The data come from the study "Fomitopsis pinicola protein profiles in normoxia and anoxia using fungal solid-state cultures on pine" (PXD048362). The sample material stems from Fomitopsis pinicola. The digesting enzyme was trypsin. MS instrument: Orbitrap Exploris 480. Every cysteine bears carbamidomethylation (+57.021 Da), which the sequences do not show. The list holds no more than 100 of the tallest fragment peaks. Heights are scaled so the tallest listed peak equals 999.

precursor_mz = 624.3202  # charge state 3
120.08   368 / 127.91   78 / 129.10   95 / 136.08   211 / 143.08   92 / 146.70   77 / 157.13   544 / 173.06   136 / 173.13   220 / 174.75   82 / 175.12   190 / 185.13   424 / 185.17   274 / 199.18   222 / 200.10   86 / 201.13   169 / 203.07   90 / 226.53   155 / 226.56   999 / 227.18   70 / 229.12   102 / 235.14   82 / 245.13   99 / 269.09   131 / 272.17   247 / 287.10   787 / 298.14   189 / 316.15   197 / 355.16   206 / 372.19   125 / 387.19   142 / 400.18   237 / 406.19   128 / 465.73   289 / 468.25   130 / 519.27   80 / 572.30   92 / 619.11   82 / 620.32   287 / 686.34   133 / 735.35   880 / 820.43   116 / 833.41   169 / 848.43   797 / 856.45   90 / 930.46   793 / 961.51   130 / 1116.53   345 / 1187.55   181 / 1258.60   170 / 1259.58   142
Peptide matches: {"ALIDSIAAGEPFNYHPR": 0.99}
Calculated monoisotopic mass: 1869.9373 Da
Mass error: +0.8 ppm
Share of listed intensity explained: 41%
Source protein: dynamin GTPase (FOMPIDRAFT_1023297, S8FT84)
Position in protein: 640-656
Precursor neutral mass: 1869.939 Da
Residues whose order the peaks leave open: A1-L2, I3-I6, G9-E10, Y14-H15
Annotated peaks: 120.08 (imm. F), 136.08 (imm. Y), 157.13 (a2), 175.12 (y1), 185.13 (b2), 200.10 (int. AAG), 272.17 (y2), 298.14 (int. IDS-H2O), 316.15 (int. IDS), 355.16 (int. AGEP), 387.19 (int. DSIA), 465.73 (y7 2+), 572.30 (y4), 686.34 (y5), 833.41 (y6), 930.46 (y7), 1116.53 (y9), 1187.55 (y10), 1258.60 (y11)
Probably co-isolated: DGNLLDTLCAR (2+, m/z 624.30): 173.06 (b2), 287.10 (b3), 400.18 (b4), 406.19 (y3), 620.32 (y5), 735.35 (y6), 848.43 (y7)